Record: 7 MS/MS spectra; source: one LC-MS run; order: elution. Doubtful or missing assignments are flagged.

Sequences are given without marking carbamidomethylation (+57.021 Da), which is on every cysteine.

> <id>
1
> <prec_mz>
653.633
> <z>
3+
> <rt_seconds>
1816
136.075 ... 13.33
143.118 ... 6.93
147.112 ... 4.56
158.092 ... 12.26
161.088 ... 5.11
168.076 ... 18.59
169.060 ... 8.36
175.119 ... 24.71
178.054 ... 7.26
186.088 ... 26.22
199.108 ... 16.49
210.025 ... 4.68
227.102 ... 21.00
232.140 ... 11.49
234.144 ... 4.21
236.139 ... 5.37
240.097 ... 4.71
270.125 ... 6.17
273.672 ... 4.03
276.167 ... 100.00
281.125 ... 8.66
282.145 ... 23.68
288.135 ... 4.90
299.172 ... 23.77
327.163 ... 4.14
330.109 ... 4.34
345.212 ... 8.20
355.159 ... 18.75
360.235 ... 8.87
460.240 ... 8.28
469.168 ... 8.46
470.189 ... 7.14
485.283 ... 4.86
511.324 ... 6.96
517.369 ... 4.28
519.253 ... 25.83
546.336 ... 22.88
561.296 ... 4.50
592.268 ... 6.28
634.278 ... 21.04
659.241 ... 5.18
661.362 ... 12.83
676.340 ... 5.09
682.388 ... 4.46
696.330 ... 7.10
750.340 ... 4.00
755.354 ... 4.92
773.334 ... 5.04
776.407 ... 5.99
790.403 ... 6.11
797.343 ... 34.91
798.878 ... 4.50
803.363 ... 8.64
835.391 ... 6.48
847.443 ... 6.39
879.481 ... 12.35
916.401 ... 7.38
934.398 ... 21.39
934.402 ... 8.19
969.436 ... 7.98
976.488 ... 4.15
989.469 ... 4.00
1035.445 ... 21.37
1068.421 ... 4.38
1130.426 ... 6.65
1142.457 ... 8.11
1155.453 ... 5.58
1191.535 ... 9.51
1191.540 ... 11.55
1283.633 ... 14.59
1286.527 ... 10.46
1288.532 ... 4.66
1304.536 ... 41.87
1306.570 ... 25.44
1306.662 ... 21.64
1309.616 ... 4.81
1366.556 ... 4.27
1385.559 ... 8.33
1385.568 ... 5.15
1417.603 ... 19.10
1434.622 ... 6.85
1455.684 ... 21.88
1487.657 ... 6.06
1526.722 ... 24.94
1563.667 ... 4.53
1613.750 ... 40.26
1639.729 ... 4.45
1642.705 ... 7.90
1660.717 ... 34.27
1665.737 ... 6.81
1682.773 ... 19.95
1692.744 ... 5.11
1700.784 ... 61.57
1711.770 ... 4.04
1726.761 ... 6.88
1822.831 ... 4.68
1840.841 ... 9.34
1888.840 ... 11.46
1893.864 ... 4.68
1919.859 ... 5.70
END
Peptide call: QGLPEQN(deam)GVTHYDAGDTR
Estimated confidence: confident
Ion assignments: {"y2+": 276.167, "y7+": 797.343, "y15+": 1660.717, "b2+": 186.088, "y5+": 519.253, "y12+": 1306.570, "y1+": 175.119, "b3+": 299.172, "b3-NH3+": 282.145, "y9+": 1035.445, "y6+": 634.278, "int. PE": 227.102, "y13-NH3+": 1417.603, "int. PEQ": 355.159, "b2-H2O+": 168.076, "int. PE-CO": 199.108, "immonium Y": 136.075, "a2+": 158.092, "y11+": 1191.540, "b2-NH3+": 169.060, "y8+": 934.402, "y15-H2O+": 1642.705, "int. PEQN(deam)": 470.189, "y13+": 1434.622, "y14-H2O++": 773.334, "y14+": 1563.667, "b7-H2O+": 750.340}

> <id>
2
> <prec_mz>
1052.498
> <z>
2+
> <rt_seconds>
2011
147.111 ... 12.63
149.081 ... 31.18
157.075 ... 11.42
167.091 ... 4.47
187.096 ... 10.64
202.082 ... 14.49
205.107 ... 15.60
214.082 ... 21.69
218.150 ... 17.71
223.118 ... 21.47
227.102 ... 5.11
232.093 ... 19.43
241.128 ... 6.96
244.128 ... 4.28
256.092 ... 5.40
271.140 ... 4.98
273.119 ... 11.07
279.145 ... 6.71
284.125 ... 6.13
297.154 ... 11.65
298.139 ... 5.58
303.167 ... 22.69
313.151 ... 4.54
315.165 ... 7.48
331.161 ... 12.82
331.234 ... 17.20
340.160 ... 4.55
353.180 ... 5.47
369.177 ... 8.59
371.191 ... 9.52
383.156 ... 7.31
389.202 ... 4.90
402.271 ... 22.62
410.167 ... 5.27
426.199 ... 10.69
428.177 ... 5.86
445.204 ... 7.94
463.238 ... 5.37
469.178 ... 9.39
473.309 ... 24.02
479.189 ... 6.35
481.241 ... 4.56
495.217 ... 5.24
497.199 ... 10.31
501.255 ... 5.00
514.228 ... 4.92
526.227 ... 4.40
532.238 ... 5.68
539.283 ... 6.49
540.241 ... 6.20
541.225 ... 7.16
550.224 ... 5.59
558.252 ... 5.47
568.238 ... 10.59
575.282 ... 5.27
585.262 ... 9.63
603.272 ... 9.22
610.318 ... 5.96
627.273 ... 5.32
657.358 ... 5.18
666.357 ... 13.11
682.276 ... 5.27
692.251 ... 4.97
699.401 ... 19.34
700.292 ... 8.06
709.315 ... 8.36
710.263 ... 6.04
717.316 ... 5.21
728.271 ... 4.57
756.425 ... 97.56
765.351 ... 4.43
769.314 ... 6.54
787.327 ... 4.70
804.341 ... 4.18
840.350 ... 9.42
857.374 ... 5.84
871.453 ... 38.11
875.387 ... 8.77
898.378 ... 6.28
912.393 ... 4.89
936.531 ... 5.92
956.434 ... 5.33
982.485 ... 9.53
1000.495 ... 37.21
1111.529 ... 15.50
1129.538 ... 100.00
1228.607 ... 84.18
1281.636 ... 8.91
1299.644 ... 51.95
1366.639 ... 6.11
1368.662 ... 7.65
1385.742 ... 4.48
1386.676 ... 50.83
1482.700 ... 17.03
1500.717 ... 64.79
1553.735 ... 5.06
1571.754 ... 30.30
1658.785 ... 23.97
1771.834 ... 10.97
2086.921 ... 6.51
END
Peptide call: SSGVNSANSAVEEDGPEAALAK via the M+1 peak
Estimated confidence: confident
Ion assignments: {"y11+": 1129.538, "y8+": 756.425, "y12+": 1228.607, "y15+": 1500.717, "y13+": 1299.644, "y14+": 1386.676, "y9+": 871.453, "y10+": 1000.495, "y16+": 1571.754, "y5+": 473.309, "y17+": 1658.785, "a4+": 303.167, "y4+": 402.271, "b3-H2O+": 214.082, "b3+": 232.093, "y7+": 699.401, "y2+": 218.150, "y3+": 331.234, "y15-H2O+": 1482.700, "y11-H2O+": 1111.529, "int. NS": 202.082, "b4+": 331.161, "y1+": 147.111, "int. NSA": 273.119, "b7-H2O+": 585.262, "y10-H2O+": 982.485, "b7+": 603.272, "y13-H2O+": 1281.636, "b10+": 875.387, "int. PEAA": 369.177, "b8-NH3+": 700.292, "b5+": 445.204, "y14-H2O+": 1368.662, "int. GPE": 284.125, "b5-NH3+": 428.177, "b10-H2O+": 857.374, "b6+": 532.238, "int. PEA": 298.139, "b11-H2O+": 956.434, "a7+": 575.282, "b8+": 717.316, "int. PE": 227.102, "y16-H2O+": 1553.735, "int. GVN": 271.140, "b6-H2O+": 514.228, "b9-NH3+": 787.327, "b4-H2O+": 313.151, "int. SGV": 244.128, "b9+": 804.341}

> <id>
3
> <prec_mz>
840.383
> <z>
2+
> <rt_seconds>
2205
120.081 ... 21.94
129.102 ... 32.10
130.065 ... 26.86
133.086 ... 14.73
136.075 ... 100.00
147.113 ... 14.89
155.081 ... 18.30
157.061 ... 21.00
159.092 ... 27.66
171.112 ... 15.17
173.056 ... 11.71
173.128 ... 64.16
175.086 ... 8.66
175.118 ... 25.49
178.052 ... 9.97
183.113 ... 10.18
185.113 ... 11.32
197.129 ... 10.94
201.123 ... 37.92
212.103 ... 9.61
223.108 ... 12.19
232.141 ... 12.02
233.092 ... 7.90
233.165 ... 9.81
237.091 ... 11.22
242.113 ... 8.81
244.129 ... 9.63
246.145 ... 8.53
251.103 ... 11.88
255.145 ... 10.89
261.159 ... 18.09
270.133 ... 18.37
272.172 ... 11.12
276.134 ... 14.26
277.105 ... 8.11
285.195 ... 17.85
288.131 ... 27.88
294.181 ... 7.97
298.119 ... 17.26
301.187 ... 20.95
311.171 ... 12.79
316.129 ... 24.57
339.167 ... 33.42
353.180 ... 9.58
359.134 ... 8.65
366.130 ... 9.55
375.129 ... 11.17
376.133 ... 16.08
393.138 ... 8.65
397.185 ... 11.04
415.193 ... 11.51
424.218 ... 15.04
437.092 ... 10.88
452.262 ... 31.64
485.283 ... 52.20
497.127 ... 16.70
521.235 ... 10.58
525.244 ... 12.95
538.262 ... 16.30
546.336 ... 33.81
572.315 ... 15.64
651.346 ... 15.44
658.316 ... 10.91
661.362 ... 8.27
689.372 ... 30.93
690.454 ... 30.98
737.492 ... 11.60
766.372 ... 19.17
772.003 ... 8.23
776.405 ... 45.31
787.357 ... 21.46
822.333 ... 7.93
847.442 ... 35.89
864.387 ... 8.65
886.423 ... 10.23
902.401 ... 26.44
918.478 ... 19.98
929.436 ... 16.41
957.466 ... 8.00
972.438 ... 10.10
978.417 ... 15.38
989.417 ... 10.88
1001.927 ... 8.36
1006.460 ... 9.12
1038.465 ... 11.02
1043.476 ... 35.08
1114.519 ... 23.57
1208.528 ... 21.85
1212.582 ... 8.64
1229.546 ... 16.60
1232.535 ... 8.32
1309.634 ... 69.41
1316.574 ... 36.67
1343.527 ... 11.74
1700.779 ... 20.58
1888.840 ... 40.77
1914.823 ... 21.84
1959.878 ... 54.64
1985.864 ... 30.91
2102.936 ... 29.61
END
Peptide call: SLYSDANYDLNNYK
Estimated confidence: confident
Ion assignments: {"immonium Y": 136.075, "a2+": 173.128, "b2+": 201.123, "y11+": 1316.574, "y8+": 1043.476, "y1-H2O+": 129.102, "y9+": 1114.519, "y6+": 766.372, "y10+": 1229.546, "y7+": 929.436, "y4+": 538.262, "y5+": 651.346, "y3+": 424.218, "y1+": 147.113, "y4-NH3+": 521.235, "b2-H2O+": 183.113, "int. YSD": 366.130, "int. NYD": 393.138}

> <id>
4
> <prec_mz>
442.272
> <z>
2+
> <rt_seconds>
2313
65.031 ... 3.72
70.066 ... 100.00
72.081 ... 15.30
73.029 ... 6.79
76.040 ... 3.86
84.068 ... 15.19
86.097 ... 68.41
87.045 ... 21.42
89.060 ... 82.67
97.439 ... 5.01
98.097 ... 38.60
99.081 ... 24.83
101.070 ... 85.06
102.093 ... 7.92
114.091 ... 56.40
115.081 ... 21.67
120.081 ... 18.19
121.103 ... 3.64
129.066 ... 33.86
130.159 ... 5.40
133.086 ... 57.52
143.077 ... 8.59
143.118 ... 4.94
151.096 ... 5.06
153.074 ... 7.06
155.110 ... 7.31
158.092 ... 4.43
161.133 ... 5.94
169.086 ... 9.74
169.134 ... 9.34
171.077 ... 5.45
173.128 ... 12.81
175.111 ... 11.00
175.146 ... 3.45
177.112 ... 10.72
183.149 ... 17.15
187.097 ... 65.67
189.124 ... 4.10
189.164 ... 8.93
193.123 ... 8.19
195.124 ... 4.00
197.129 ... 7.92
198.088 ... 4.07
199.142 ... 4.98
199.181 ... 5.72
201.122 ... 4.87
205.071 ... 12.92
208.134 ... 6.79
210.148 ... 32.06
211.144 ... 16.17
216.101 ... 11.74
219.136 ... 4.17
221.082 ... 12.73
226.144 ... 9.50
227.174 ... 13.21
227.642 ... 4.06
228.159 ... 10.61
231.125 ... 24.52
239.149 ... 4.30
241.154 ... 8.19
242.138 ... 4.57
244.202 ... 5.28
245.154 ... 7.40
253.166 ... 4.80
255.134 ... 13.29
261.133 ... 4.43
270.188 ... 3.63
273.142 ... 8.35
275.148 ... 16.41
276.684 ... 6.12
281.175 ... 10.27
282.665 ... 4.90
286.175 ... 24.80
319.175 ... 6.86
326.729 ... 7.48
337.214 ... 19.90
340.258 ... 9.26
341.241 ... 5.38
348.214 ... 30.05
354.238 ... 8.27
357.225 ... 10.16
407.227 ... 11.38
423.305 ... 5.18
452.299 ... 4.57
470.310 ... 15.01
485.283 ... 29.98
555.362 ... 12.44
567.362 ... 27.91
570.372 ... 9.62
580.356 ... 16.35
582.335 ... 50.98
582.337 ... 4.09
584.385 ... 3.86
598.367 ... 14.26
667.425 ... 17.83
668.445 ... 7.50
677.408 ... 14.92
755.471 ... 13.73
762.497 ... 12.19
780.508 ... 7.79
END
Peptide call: GASIRIPLG
Estimated confidence: confident
Ion assignments: {"immonium P": 70.066, "a2+": 101.070, "immonium L/I": 86.097, "b2+": 129.066, "b7++": 348.214, "b5+": 485.283, "y3+": 286.175, "b6-H2O+": 580.356, "int. SIRI": 470.310, "b7-H2O+": 677.408, "b6+": 598.367, "y7+": 755.471, "y5+": 555.362, "b3+": 216.101, "int. SIR": 357.225, "a6+": 570.372, "y6+": 668.445, "y2+": 189.124, "b3-H2O+": 198.088, "y1+": 76.040}

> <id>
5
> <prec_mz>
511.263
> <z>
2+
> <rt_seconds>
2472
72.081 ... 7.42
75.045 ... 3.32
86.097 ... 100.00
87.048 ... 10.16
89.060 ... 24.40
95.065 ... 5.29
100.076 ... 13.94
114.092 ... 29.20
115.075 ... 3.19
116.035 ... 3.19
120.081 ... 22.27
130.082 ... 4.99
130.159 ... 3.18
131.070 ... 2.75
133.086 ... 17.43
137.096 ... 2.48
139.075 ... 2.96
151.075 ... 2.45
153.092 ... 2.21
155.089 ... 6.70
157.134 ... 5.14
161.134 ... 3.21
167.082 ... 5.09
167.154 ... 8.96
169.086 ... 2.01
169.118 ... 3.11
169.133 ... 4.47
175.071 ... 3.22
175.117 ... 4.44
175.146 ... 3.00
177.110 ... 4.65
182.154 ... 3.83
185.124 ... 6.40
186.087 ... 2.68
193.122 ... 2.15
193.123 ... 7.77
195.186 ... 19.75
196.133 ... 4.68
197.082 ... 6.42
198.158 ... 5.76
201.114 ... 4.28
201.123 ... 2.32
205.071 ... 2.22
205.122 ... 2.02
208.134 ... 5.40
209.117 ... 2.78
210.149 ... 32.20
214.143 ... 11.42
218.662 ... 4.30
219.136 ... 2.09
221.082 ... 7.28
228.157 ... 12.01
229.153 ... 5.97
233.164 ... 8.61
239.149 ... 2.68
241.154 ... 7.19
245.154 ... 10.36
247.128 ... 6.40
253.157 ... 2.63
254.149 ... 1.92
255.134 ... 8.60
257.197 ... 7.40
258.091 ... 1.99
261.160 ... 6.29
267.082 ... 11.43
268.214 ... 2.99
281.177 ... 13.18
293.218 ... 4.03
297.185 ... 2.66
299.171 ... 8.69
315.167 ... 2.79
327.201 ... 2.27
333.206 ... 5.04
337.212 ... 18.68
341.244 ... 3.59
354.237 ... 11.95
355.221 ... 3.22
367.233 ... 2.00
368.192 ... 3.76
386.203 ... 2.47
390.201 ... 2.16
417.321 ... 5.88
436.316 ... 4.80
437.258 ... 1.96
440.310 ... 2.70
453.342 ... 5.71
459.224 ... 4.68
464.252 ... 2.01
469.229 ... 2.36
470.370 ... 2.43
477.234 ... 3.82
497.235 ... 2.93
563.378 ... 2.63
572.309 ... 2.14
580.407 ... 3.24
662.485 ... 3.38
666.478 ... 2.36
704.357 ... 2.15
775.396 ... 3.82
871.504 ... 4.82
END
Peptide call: LFESLNALD
Estimated confidence: tentative
Ion assignments: {"immonium L/I": 86.097, "immonium F": 120.081, "int. LNA": 299.171, "a2+": 233.164, "y2+": 247.128, "b2+": 261.160, "b4-H2O+": 459.224, "b7+": 775.396, "b4+": 477.234, "y1-H2O+": 116.035, "int. SLN": 315.167, "int. SLNA": 386.203, "b3+": 390.201, "b6+": 704.357, "b5-H2O+": 572.309}

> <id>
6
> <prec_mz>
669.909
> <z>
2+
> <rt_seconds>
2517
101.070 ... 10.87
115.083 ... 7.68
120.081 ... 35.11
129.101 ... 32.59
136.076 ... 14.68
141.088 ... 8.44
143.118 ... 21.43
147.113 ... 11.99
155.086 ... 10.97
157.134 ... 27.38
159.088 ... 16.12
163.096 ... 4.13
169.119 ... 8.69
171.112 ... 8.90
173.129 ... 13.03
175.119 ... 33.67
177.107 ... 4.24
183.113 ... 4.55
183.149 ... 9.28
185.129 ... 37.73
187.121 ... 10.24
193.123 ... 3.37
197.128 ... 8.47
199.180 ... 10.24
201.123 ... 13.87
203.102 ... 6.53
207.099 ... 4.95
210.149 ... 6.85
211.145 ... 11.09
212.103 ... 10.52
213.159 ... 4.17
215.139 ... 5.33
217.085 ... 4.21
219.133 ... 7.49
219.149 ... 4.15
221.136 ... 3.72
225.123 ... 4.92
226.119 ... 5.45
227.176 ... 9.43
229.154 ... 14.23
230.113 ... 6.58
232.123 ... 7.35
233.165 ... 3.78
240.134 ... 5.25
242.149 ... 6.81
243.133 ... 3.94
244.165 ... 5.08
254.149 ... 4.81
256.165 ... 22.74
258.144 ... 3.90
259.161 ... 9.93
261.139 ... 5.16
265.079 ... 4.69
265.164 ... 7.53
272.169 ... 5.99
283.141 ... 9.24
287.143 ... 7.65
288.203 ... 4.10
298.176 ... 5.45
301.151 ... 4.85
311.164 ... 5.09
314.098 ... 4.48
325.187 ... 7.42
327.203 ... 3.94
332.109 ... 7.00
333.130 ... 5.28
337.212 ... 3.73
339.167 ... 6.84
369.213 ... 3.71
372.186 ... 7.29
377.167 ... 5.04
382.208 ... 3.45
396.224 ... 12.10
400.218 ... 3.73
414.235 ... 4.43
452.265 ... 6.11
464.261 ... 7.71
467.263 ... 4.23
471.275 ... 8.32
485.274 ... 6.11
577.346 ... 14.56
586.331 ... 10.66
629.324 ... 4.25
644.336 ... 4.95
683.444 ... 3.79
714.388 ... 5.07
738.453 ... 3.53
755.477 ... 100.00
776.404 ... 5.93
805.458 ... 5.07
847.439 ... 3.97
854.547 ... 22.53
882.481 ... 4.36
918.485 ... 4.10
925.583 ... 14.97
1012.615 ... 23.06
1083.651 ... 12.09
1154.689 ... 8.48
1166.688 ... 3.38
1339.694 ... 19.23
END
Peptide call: ALAASAVPSLVLAR
Estimated confidence: confident
Ion assignments: {"y7+": 755.477, "b2+": 185.129, "y1+": 175.119, "a2+": 157.134, "y10+": 1012.615, "b3+": 256.165, "y8+": 854.547, "y9+": 925.583, "b5-H2O+": 396.224, "y11+": 1083.651, "int. AAS-H2O": 212.103, "y12+": 1154.689, "int. AAS": 230.113, "b6+": 485.274, "int. PSL": 298.176, "int. SAV-H2O": 240.134, "int. AASA": 301.151, "b5+": 414.235, "b6-H2O+": 467.263, "b4+": 327.203, "int. SAV": 258.144, "y7-NH3+": 738.453}

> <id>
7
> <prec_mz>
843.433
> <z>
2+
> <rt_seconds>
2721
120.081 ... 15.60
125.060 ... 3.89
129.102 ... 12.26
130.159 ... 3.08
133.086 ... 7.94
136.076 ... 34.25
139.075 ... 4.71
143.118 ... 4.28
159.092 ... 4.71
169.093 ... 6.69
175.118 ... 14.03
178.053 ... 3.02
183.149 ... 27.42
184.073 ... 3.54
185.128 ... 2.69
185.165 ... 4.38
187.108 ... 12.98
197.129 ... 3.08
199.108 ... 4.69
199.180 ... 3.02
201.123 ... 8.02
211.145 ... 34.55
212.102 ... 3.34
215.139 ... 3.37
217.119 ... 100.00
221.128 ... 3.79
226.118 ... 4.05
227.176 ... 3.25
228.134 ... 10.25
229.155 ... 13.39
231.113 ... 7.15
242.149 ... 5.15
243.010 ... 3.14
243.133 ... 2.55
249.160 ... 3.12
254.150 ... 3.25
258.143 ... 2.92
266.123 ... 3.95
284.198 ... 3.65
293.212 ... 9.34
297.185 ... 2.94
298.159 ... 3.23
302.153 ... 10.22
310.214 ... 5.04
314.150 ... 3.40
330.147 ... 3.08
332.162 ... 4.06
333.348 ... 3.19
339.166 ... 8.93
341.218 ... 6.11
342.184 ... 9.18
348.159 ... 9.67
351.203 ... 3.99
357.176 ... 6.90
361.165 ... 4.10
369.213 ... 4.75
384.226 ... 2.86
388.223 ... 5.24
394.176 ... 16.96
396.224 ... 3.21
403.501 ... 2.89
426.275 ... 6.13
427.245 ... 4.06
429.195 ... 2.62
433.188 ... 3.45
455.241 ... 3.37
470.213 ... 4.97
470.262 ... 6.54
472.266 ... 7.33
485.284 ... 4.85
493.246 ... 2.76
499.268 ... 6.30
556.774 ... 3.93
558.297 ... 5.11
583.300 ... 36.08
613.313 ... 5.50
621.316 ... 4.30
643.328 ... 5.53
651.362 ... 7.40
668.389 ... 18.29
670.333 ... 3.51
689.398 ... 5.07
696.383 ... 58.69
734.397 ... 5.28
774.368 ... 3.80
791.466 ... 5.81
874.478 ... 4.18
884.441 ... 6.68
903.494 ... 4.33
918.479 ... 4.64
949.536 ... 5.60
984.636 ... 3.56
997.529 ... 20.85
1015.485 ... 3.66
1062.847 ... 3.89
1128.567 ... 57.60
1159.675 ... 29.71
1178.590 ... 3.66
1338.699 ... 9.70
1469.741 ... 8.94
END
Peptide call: LGFHQIPFGMPLMPT
Estimated confidence: confident
Ion assignments: {"y2+": 217.119, "b6+": 696.383, "b10+": 1128.567, "b5+": 583.300, "b9+": 997.529, "a6+": 668.389, "immonium F": 120.081, "int. PFG": 302.153, "b12+": 1338.699, "y3+": 348.159, "int. MPL": 342.184, "b13+": 1469.741, "b9++": 499.268, "int. PFGMPL": 643.328, "b11++": 613.313, "y5+": 558.297, "int. GFHQ": 470.213, "y2-H2O+": 199.108, "a2+": 143.118, "a4+": 427.245, "int. PFGM": 433.188, "b4+": 455.241, "y3-H2O+": 330.147}

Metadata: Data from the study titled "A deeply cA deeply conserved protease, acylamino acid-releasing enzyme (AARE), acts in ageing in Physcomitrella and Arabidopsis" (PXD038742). Sample conditions: organism: Physcomitrella patens. The enzyme used for digestion was trypsin. The instrument in this experiment was Q Exactive.